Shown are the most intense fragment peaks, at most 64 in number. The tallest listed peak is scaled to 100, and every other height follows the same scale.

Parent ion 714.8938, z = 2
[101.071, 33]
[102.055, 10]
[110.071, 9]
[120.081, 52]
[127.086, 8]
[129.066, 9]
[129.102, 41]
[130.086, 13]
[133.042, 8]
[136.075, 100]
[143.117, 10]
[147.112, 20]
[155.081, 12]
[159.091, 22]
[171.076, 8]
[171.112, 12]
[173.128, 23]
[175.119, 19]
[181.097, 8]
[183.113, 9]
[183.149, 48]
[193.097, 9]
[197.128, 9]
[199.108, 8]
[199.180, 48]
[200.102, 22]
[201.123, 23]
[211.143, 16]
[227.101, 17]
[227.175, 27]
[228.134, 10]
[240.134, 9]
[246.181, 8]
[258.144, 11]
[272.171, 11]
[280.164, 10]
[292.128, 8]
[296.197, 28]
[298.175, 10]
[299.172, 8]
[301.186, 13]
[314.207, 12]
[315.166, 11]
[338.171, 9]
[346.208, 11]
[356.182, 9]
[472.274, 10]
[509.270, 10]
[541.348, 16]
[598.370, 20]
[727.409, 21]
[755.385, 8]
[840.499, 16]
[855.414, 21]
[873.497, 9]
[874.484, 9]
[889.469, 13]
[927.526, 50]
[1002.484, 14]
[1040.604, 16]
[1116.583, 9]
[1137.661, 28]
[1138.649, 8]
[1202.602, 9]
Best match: GAYPLSIE[+57.0215]PIGVR, probability 70% / something unlisted, probability 30%
Ion assignments: Y immonium (136.075); y8 (927.526); a2 (101.071); y10 (1137.661); int(LSI-H2O) (296.197); y6 (727.409); y1 (175.119); y5 (541.348); y7 (840.499); y9 (1040.604); int(LSI) (314.207); int(PLS-H2O) (280.164); int(PLS) (298.175); b2 (129.066); b3 (292.128)

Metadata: The study's record names Mycobacterium tuberculosis and Homo sapiens. Recorded for this sample: extract: FASP tryptic digest. For digestion, trypsin was used. Which instrument and fragmentation? Q Exactive and HCD.